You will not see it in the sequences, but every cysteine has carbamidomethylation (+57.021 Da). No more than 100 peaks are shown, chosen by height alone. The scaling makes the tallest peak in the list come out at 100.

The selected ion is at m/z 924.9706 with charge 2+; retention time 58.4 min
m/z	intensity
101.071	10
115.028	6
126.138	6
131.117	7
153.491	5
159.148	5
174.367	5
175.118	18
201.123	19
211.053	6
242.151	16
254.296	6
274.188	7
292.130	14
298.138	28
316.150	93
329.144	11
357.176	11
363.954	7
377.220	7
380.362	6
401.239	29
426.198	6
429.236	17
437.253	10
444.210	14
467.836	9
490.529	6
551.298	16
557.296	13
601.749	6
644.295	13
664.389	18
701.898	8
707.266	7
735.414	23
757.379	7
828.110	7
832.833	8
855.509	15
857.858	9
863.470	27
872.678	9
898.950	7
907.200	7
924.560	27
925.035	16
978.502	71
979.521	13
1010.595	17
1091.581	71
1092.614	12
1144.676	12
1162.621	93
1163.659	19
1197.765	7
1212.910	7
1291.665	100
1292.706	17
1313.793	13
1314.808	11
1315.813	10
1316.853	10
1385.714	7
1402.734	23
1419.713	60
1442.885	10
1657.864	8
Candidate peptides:
#1 LSDLQEALDQALNYVR isolated at M+1 (0.90)
PTMs: none | Theoretical neutral mass: 1846.9425 Da | From protein: Laminin subunit alpha-4 (LAMA4, Q16363) | Residues: 485-500 | Observed mass: 1847.927 Da (M+1 peak) | Stretches of unproven order: L1-S2
Ions assigned:
1291.665 y11
316.150 b3
1162.621 y10
978.502 y8
1091.581 y9
1419.713 y12
401.239 a4
298.138 b3-H2O
863.470 y7
735.414 y6
201.123 b2
664.389 y5
175.118 y1
429.236 b4
242.151 int(LQ)
551.298 y4
444.210 int(SDLQ)
557.296 b5
329.144 int(QEA)
357.176 int(DLQ)
101.071 imm. Q
437.253 y3
757.379 b7
274.188 y2

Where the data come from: The origin of the sample is Homo sapiens. Protease: trypsin. Tandem mass spectra were obtained by HCD.